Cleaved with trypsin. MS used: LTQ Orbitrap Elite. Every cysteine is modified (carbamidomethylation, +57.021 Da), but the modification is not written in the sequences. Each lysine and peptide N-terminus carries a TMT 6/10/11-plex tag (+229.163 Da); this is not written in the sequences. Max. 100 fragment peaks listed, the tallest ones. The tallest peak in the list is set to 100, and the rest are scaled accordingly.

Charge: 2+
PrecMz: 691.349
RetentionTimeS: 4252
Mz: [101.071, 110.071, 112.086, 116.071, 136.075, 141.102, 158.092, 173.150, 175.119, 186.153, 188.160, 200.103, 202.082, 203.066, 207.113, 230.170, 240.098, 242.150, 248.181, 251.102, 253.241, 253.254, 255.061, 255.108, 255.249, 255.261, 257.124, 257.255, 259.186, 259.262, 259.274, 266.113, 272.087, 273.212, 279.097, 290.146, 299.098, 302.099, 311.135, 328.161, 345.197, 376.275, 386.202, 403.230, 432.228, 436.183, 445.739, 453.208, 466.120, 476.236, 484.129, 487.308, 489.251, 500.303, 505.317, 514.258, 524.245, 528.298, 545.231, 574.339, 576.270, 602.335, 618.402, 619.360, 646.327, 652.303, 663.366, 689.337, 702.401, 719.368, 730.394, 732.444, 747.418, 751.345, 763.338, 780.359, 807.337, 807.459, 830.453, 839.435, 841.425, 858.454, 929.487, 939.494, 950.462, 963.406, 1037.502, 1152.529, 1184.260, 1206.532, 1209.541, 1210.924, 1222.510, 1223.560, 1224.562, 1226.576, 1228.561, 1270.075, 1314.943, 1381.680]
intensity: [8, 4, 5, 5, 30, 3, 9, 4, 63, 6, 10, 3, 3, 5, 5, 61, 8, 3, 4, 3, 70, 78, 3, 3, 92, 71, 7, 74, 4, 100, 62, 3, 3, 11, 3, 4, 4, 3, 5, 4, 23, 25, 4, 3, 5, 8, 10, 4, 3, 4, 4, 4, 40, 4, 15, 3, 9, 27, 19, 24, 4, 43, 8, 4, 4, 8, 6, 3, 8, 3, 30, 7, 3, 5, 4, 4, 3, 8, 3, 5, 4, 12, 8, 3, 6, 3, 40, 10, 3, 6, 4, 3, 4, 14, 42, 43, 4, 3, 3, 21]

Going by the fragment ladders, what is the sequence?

Charge 2+ and m/z 691.349 put the neutral mass of the precursor at 1380.683 Da.

y ions in order from the C-terminus, measured from water plus a proton (19.018):
y1 175.119: +156.101 = R
y2 290.146: +115.027 = D
y3 453.208: +163.062 = Y
y4 524.245: +71.037 = A
y5 652.303: +128.058 = Q
y6 780.359: +128.056 = Q
y8 950.462: +170.103 = a gap (could be A + V, or G + L/I, in either order)
y9 1037.502: +87.040 = S
Interval from the last y ion to the full peptide (MH+): 344.19 = D with the terminal +229.16

Stepping through the b ions from the N-terminus, beginning from a proton (1.007):
b1 345.197: +344.190 = D with the terminal +229.16
b2 432.228: +87.031 = S
b3 489.251: +57.023 = G
b4 602.335: +113.084 = L/I
b5 730.394: +128.059 = Q
b6 858.454: +128.060 = Q
b7 929.487: +71.033 = A
Interval from the last b ion to the full peptide (MH+ less H2O): 434.19 = a gap that this step does not resolve

The peptide comes out as DSGIQQAYDR, calculated mass 1380.684 Da. The steps do not tell L from I, so the letters chosen there are not shown by the ladders.

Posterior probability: 99%
Peaks accounted for: 101.071 [immonium Q]; 112.086 [immonium R-17]; 136.075 [immonium Y]; 158.092 [y1-17]; 175.119 [y1]; 230.170 [tag ion]; 290.146 [y2]; 328.161 [int. QQA]; 345.197 [b1]; 386.202 [int. SGIQ]; 432.228 [b2]; 436.183 [y3-17]; 453.208 [y3]; 489.251 [b3]; 524.245 [y4]; 574.339 [a4]; 602.335 [b4]; 652.303 [y5]; 702.401 [a5]; 730.394 [b5]; 763.338 [y6-17]; 780.359 [y6]; 830.453 [a6]; 841.425 [b6-17]; 858.454 [b6]; 929.487 [b7]; 950.462 [y8]; 1037.502 [y9]